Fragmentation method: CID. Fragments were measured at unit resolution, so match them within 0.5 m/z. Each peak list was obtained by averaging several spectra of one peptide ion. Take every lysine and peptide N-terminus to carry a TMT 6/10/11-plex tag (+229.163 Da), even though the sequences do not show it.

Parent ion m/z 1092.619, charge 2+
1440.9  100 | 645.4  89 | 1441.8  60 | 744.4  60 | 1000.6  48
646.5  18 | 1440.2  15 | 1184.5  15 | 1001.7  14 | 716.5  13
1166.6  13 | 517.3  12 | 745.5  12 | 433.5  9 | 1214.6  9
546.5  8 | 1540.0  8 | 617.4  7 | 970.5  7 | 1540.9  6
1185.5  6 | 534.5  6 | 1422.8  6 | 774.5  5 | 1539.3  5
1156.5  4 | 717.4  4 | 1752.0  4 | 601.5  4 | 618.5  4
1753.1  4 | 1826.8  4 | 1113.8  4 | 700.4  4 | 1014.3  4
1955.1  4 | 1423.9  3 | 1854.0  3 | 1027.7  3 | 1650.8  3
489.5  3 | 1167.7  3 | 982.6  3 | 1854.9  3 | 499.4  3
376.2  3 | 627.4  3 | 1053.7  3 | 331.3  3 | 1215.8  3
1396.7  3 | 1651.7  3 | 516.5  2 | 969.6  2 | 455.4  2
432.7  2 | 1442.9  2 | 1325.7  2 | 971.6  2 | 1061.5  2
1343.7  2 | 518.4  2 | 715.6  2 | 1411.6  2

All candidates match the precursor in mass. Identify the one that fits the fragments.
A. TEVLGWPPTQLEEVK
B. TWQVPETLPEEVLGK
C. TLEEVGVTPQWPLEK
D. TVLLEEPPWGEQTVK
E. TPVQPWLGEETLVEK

Candidate B. Count the b and y ions that match: 3 for A, 18 for B, 5 for C, 4 for D and 5 for E.

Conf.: confident, 99%
Peak labels:
331.3 → b(1)
376.2 → y(1)
433.5 → y(2)
489.5 → a(2)
499.4 → b(2)-H2O
517.3 → b(2)
518.4 → b(2) M+1
546.5 → y(3)
617.4 → a(3)
645.4 → b(3) or y(4)
716.5 → a(4)
744.4 → b(4)
745.5 → b(4) M+1
774.5 → y(5)
970.5 → b(6)
971.6 → b(6) M+1
982.6 → y(7)-H2O
1000.6 → y(7)
1001.7 → y(7) M+1
1053.7 → b(7)-H2O
1113.8 → y(8)
1166.6 → b(8)-H2O
1184.5 → b(8)
1185.5 → b(8) M+1
1214.6 → y(9)
1215.8 → y(9) M+1
1325.7 → y(10)-H2O
1343.7 → y(10)
1422.8 → y(11)-H2O
1440.9 → y(11)
1441.8 → y(11) M+1
1650.8 → y(13)-NH3
1651.7 → y(13)-NH3 M+1
1752.0 → b(13)
1753.1 → b(13) M+1
1854.0 → y(14)
1854.9 → y(14) M+1